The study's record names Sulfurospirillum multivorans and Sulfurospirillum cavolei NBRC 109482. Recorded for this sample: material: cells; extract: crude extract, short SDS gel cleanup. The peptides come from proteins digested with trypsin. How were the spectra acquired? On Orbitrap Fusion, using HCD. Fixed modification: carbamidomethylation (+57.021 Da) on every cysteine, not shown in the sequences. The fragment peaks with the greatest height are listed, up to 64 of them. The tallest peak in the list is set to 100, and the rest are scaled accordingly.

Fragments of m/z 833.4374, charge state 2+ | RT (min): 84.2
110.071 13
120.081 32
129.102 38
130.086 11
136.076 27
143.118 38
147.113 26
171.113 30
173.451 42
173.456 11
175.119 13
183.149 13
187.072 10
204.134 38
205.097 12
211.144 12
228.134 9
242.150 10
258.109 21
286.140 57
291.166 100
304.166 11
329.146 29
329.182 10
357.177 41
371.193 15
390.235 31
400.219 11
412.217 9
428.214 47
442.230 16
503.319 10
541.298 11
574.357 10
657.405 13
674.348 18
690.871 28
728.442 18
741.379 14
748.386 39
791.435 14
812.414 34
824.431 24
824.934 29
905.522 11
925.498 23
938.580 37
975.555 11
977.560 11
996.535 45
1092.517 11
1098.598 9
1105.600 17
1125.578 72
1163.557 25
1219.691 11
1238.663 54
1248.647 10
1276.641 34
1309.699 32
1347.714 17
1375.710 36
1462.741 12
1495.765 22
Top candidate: AVDAALEAISEALVSGK with a sodium ion in place of a proton (+21.982 Da) (unlocalised) (confidence 90%)
Species: Sulfurospirillum multivorans
Measured neutral mass: 1664.860 Da
Peak identities: y1-H2O 129.102 | y1-NH3 130.086 | a2 143.118 | y1 147.113 | b2 171.113 | int(DA) 187.072 | y2 204.134 | int(DAA) 258.109 | b3 286.140 | y3 291.166 | a4 329.182 | b4 357.177 | int(DAAL) 371.193 | y4 390.235 | a5 400.219 | b5 428.214 | y5 503.319 | b6 541.298 | y6 574.357 | y14 2+ 690.871 | b8 741.379 | y15 2+ 748.386 | y8 812.414 | parent-H2O 2+ 824.431 | parent-H2O 2+ 13C 824.934 | y9 925.498 | y10 996.535 | b11 1092.517 | y11 1125.578 | b12 1163.557 | y12 1238.663 | a13 1248.647 | b13 1276.641 | y13 1309.699 | a14 1347.714 | b14 1375.710 | b15 1462.741 | y15 1495.765